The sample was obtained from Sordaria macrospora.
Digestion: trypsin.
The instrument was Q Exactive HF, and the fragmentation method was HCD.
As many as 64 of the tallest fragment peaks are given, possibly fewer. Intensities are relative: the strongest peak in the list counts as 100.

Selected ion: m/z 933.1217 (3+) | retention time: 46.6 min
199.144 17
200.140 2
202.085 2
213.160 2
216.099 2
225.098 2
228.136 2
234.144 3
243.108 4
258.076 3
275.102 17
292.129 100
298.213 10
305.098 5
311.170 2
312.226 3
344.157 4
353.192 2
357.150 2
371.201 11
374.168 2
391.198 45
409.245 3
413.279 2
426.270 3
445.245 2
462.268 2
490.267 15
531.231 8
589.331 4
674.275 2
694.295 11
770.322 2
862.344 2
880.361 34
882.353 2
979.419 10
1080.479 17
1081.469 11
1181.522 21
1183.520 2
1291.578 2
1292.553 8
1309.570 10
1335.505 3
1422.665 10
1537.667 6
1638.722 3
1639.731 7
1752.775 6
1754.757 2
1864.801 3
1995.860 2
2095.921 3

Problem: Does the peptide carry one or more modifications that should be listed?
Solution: Yes, the peptide carries carbamidomethylation on C21.

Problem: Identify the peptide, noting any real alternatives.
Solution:
1. YQVVVLTNQNTDLQTTVGEYC[+57.0215]HSK | 99%

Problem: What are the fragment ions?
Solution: 199.14 -> int VV, 213.16 -> int VL, 225.10 -> int HS, 234.14 -> y2, 243.11 -> int NQ, 275.10 -> b2-NH3, 292.13 -> b2, 298.21 -> int VVV, 312.23 -> int VVL, 344.16 -> int TNQ, 353.19 -> y3-H2O, 357.15 -> int NQN, 371.20 -> y3, 374.17 -> b3-NH3, 391.20 -> b3, 426.27 -> int QVVV, 462.27 -> a4, 490.27 -> b4, 531.23 -> y4, 589.33 -> b5, 694.30 -> y5, 862.34 -> y7-H2O, 880.36 -> y7, 979.42 -> y8, 1080.48 -> y9, 1181.52 -> y10, 1291.58 -> y11-H2O, 1292.55 -> y11-NH3, 1309.57 -> y11, 1422.67 -> y12, 1537.67 -> y13, 1638.72 -> y14, 1752.78 -> y15, 2095.92 -> y18

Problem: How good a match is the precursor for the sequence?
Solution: Expected m/z 933.1202; deviation +1.6 ppm.